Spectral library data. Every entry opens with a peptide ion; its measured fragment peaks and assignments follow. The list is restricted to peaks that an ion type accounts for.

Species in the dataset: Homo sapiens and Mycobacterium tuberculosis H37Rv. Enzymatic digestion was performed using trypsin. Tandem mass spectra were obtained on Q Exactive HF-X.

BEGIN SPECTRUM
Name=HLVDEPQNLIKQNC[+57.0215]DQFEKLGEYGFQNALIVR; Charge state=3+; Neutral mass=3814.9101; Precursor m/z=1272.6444
110.071|0.474 [imm H],
175.119|0.215 [y1],
223.155|0.593 [a2],
251.149|1.000 [b2],
332.207|0.363 [b3-H2O],
350.218|0.240 [b3],
465.244|0.446 [b4],
571.391|0.051 [y5],
594.287|0.575 [b5],
685.434|0.075 [y6],
804.448|0.100 [y14++],
813.493|0.076 [y7],
819.398|0.069 [b7],
902.935|0.051 [b15++],
933.438|0.066 [b8],
960.561|0.065 [y8],
998.023|0.077 [y17-NH3++],
1006.532|0.077 [y17++],
1007.032|0.109 [y17++ iso1],
1017.581|0.246 [y9],
1046.525|0.146 [b9],
1105.020|0.058 [b18++],
1159.609|0.224 [b10],
1169.062|0.083 [b19++],
1180.647|0.231 [y10],
1189.263|0.054 [y30+++],
1216.603|0.069 [b20-H2O++],
1217.103|0.123 [b20-NH3++],
1225.610|0.086 [b20++],
1266.972|0.228 [precursor-NH3+++],
1309.688|0.085 [y11],
1329.160|0.122 [y22++],
1366.709|0.491 [y12],
1385.703|0.054 [y23++],
1386.200|0.100 [y23++ iso1],
1479.794|0.221 [y13],
1607.888|0.084 [y14],
1611.821|0.174 [y27++],
1667.834|0.067 [y28-NH3++],
1676.344|0.055 [y28++],
1676.845|0.125 [y28++ iso1],
1733.857|0.051 [y29++],
1734.355|0.135 [y29++ iso1]
END SPECTRUM
Confidence in the match: secure

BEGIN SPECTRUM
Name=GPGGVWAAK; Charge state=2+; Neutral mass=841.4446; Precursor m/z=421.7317
127.088|1.000 [a2],
129.103|0.220 [y1-H2O],
130.087|0.118 [y1-NH3],
147.114|0.211 [y1],
155.083|0.367 [b2],
159.093|0.210 [imm W],
200.141|0.047 [y2-H2O],
201.125|0.026 [y2-NH3],
212.104|0.082 [b3],
214.120|0.025 [int. GGV],
218.151|0.207 [y2],
258.125|0.046 [int. WA],
269.126|0.041 [b4],
289.189|0.219 [y3],
311.174|0.048 [int. PGGV],
329.162|0.036 [int. WAA],
340.200|0.078 [a5],
343.178|0.023 [int. GVW],
357.195|0.025 [int. VWA],
368.195|0.026 [b5],
393.221|0.385 [y8++],
400.200|0.057 [int. GGVW],
412.727|0.044 [precursor-H2O++],
414.216|0.033 [int. GVWA],
475.270|0.244 [y4],
497.253|0.055 [int. PGGVW],
568.290|0.038 [int. PGGVWA],
574.339|0.056 [y5],
631.360|0.115 [y6],
688.382|0.901 [y7]
END SPECTRUM
Confidence in the match: secure